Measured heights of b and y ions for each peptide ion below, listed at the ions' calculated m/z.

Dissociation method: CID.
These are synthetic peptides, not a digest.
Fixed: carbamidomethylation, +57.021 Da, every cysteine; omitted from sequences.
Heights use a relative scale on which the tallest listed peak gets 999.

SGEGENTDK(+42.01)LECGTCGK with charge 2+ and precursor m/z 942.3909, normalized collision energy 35
364.165: 100 [y3]; 460.167: 10 [b5]; 465.213: 40 [y4]
522.234: 170 [y5]; 574.210: 30 [b6]; 601.762: 60 [b11++]
655.789: 20 [y11++]; 681.778: 10 [b12++]; 682.265: 609 [y6]
777.332: 40 [y13++]; 805.843: 60 [y14++]; 811.307: 509 [y7]
898.875: 20 [y16++]; 924.391: 999 [y8]; 960.391: 140 [b9]
1073.475: 90 [b10]; 1202.517: 210 [b11]; 1362.548: 80 [b12]
1419.569: 20 [b13]; 1520.617: 50 [b14]; 1610.678: 10 [y14]
1680.648: 30 [b15]; 1737.669: 10 [b16]

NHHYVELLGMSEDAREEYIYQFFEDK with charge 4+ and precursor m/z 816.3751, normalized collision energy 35
262.140: 40 [y2]; 326.154: 30 [b5++]; 355.182: 10 [b9+++]
389.168: 20 [b3]; 391.182: 120 [y3]; 398.862: 20 [b10+++]
407.193: 10 [y6++]; 427.873: 20 [b11+++]; 447.217: 220 [b7++]
488.724: 130 [y7++]; 503.759: 480 [b8++]; 509.230: 20 [b13+++]
532.270: 290 [b9++]; 532.909: 80 [b14+++]; 538.251: 210 [y4]
545.266: 70 [y8++]; 552.231: 30 [b4]; 556.263: 20 [y12+++]
584.942: 30 [b15+++]; 597.790: 170 [b10++]; 618.284: 50 [y14+++]
626.798: 80 [y9++]; 627.956: 30 [b16+++]; 641.306: 140 [b11++]
651.300: 50 [b5]; 661.299: 70 [y15+++]; 670.971: 190 [b17+++]
685.319: 380 [y5]; 690.309: 20 [y16+++]; 691.319: 20 [y10++]
705.827: 70 [b12++]; 725.325: 490 [b18+++]; 733.990: 50 [y17+++]
752.997: 70 [y18+++]; 755.840: 50 [y11++]; 763.020: 100 [b19+++]
763.341: 300 [b13++]; 780.342: 140 [b6]; 790.691: 50 [y19+++]
798.859: 380 [b14++]; 828.386: 20 [y20+++]; 833.891: 30 [y12++]
860.060: 120 [b21+++]; 869.410: 70 [y13++]; 871.400: 20 [y21+++]
876.910: 170 [b15++]; 893.426: 100 [b7]; 904.423: 50 [y22+++]
909.083: 549 [b22+++]; 926.923: 220 [y14++]; 941.431: 120 [b16++]
958.106: 160 [b23+++]; 958.777: 340 [y23+++]; 976.441: 529 [y7]
991.444: 230 [y15++]; 1001.120: 110 [b24+++]; 1006.510: 839 [b8]
1034.960: 310 [y16++]; 1039.463: 120 [b25+++]; 1050.150: 50 [y25+++]
1063.532: 60 [b9]; 1087.484: 999 [b18++]; 1089.525: 150 [y8]
1100.481: 260 [y17++]; 1128.991: 819 [y18++]; 1144.026: 789 [b19++]
1185.533: 60 [y19++]; 1194.572: 20 [b10]; 1225.558: 20 [b20++]
1242.075: 10 [y20++]; 1252.589: 60 [y9]; 1281.604: 10 [b11]
1289.587: 40 [b21++]

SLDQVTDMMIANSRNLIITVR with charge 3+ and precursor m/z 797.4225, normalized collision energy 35
244.663: 20 [y4++]; 316.150: 20 [b3]; 444.209: 30 [b4]
488.319: 30 [y4]; 536.335: 20 [y9++]; 543.277: 80 [b5]
593.357: 60 [y10++]; 601.403: 30 [y5]; 628.875: 100 [y11++]
644.325: 20 [b6]; 685.417: 70 [y12++]; 750.938: 70 [y13++]
759.352: 20 [b7]; 781.869: 10 [b14++]; 816.458: 80 [y14++]
828.530: 20 [y7]; 838.890: 10 [b15++]; 873.971: 160 [y15++]
890.392: 10 [b8]; 895.432: 30 [b16++]; 924.495: 999 [y16++]
951.974: 20 [b17++]; 974.029: 390 [y17++]; 1021.433: 20 [b9]
1038.059: 160 [y18++]; 1095.572: 529 [y19++]; 1134.517: 20 [b10]

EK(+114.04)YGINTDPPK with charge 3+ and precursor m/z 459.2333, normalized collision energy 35
147.113: 10 [y1]; 171.113: 30 [y3++]; 228.626: 10 [y4++]
244.166: 20 [y2]; 279.150: 60 [y5++]; 336.172: 460 [y6++]
341.218: 999 [y3]; 353.182: 90 [b5++]; 372.188: 30 [b2]
392.714: 40 [y7++]; 410.203: 60 [b6++]; 421.224: 110 [y8++]
502.756: 40 [y9++]; 518.241: 390 [b8++]; 535.251: 10 [b3]
557.293: 270 [y5]; 566.767: 20 [b9++]; 615.293: 20 [b10++]
623.825: 30 [y10++]; 671.336: 450 [y6]; 705.357: 140 [b5]
819.400: 40 [b6]

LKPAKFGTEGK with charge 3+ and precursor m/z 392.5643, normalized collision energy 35
204.134: 20 [y2]; 242.186: 100 [b2]; 319.661: 20 [y6++]
467.753: 999 [y9++]; 486.779: 20 [b9++]; 491.246: 10 [y5]
531.801: 20 [y10++]; 538.371: 10 [b5]; 638.314: 20 [y6]

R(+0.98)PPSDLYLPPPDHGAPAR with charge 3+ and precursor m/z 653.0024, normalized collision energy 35
304.667: 33 [y6++]; 410.707: 11 [y8++]; 459.233: 78 [y9++]
471.267: 22 [y5]; 472.248: 11 [b8++]; 507.759: 999 [y10++]
564.301: 133 [y11++]; 608.326: 33 [y6]; 645.833: 22 [y12++]
667.341: 11 [b6]; 702.375: 78 [y13++]; 759.889: 22 [y14++]
803.405: 22 [y15++]; 807.899: 11 [b15++]; 820.406: 33 [y8]
830.404: 44 [b7]; 851.931: 211 [y16++]; 900.457: 100 [y17++]
917.459: 55 [y9]; 943.488: 78 [b8]; 1014.512: 100 [y10]